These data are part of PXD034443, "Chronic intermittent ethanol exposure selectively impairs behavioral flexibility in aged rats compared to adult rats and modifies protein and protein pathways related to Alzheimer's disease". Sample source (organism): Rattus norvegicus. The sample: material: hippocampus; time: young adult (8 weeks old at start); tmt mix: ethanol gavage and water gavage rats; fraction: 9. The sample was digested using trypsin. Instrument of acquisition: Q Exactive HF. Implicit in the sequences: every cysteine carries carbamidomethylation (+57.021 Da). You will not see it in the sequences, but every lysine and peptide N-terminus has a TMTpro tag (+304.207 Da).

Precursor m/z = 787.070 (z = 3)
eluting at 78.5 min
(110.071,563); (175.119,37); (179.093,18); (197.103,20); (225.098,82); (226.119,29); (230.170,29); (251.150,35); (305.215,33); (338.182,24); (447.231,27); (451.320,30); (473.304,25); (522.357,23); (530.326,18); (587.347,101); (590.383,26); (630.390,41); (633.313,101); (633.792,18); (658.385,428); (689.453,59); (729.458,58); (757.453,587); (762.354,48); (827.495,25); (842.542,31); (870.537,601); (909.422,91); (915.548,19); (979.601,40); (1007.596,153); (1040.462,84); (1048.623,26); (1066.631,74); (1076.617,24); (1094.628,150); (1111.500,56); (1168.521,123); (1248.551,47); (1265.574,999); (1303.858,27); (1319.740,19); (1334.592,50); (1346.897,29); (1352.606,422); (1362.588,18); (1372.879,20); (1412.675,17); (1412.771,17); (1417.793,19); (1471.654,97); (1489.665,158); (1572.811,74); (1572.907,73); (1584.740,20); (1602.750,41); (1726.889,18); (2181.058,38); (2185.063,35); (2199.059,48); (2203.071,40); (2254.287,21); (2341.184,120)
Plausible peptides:
* PAGGAVLHSPGAMFEWGSQR | 99%
Mods: only the fixed ones
Calculated monoisotopic mass: 2358.1864 Da
Share of listed intensity explained: 86%
Observed mass: 2358.188 Da
Stretches of unproven order: P1-A2, G17-Q19
What each peak is:
(110.071,563) <imm H>; (175.119,37) <y1>; (179.093,18) <?>; (197.103,20) <internal HS-CO>; (225.098,82) <internal HS>; (226.119,29) <internal PGA>; (230.170,29) <?>; (251.150,35) <internal LH>; (305.215,33) <whole tag>; (338.182,24) <internal LHS>; (447.231,27) <y4>; (451.320,30) <?>; (473.304,25) <b2>; (522.357,23) <?>; (530.326,18) <b3>; (587.347,101) <b4>; (590.383,26) <?>; (630.390,41) <a5>; (633.313,101) <y5>; (633.792,18) <?>; (658.385,428) <b5>; (689.453,59) <?>; (729.458,58) <a6>; (757.453,587) <b6>; (762.354,48) <y6>; (827.495,25) <?>; (842.542,31) <a7>; (870.537,601) <b7>; (909.422,91) <y7>; (915.548,19) <?>; (979.601,40) <a8>; (1007.596,153) <b8>; (1040.462,84) <y8>; (1048.623,26) <?>; (1066.631,74) <a9>; (1076.617,24) <b9-H2O>; (1094.628,150) <b9>; (1111.500,56) <y9>; (1168.521,123) <y10>; (1248.551,47) <y11-NH3>; (1265.574,999) <y11>; (1303.858,27) <?>; (1319.740,19) <b12>; (1334.592,50) <y12-H2O>; (1346.897,29) <?>; (1352.606,422) <y12>; (1362.588,18) <?>; (1372.879,20) <?>; (1412.675,17) <?>; (1412.771,17) <?>; (1417.793,19) <?>; (1471.654,97) <y13-H2O>; (1489.665,158) <y13>; (1572.811,74) <?>; (1572.907,73) <?>; (1584.740,20) <y14-H2O>; (1602.750,41) <y14>; (1726.889,18) <b15>; (2181.058,38) <?>; (2185.063,35) <?>; (2199.059,48) <?>; (2203.071,40) <?>; (2254.287,21) <?>; (2341.184,120) <?>